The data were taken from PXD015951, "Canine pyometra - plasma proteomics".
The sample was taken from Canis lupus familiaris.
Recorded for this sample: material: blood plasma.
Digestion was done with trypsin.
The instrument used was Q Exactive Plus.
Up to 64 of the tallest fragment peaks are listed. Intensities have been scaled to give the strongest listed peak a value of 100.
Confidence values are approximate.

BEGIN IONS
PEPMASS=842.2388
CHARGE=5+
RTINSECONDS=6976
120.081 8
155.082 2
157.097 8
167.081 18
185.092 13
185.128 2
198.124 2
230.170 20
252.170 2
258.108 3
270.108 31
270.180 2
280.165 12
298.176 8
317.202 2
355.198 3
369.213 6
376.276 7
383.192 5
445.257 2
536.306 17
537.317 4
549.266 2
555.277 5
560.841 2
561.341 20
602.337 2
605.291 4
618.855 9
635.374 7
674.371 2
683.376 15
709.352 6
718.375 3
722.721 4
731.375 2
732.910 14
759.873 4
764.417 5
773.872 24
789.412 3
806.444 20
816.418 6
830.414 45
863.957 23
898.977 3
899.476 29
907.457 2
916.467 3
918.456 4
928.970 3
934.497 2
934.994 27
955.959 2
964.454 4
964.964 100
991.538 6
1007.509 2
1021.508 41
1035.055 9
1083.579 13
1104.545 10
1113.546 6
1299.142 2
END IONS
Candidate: (tmt)-SQC(cam)LAEVERDELPGDLPSLAADFVEDK(tmt)EVC(cam)K(tmt)
Reliability: almost certain
Calculated monoisotopic mass: 4206.1433 Da
Precursor mass error: +3.4 ppm
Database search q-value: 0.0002
Protein match: Albumin (ALB, P49822)
Residues: 311-341
Organism: Canis lupus
Order not shown by the fragments: V7-D10, P13-G14
Annotated peaks: [(120.081, "F immonium"), (155.082, "internal-PG"), (157.097, "internal-PS-CO"), (167.081, "internal-PS-H2O"), (185.092, "internal-PS"), (185.128, "internal-LA"), (230.170, "intact tag"), (258.108, "internal-AAD"), (270.108, "internal-PGD"), (280.165, "internal-LPS-H2O"), (298.176, "internal-LPS"), (317.202, "b1"), (369.213, "internal-PSLA"), (376.276, "y1"), (383.192, "internal-LPGD"), (445.257, "b2"), (536.306, "y2"), (555.277, "internal-PSLAAD"), (561.341, "y5++"), (602.337, "internal-EDK(tmt)"), (605.291, "b3"), (618.855, "y6++"), (635.374, "y3"), (674.371, "y7-H2O++"), (683.376, "y7++"), (709.352, "b10++"), (718.375, "b4"), (722.721, "y15+++"), (731.375, "internal-EDK(tmt)E"), (732.910, "y8++"), (764.417, "y4"), (773.872, "b11++"), (789.412, "b5"), (806.444, "y9++"), (830.414, "b12++"), (863.957, "y10++"), (899.476, "y11++"), (907.457, "b14++"), (918.456, "b6"), (934.994, "y12++"), (955.959, "b15-H2O++"), (964.964, "b15++"), (991.538, "y13++"), (1021.508, "b16++"), (1035.055, "y14++"), (1083.579, "y15++"), (1104.545, "b18-H2O++"), (1113.546, "b18++")]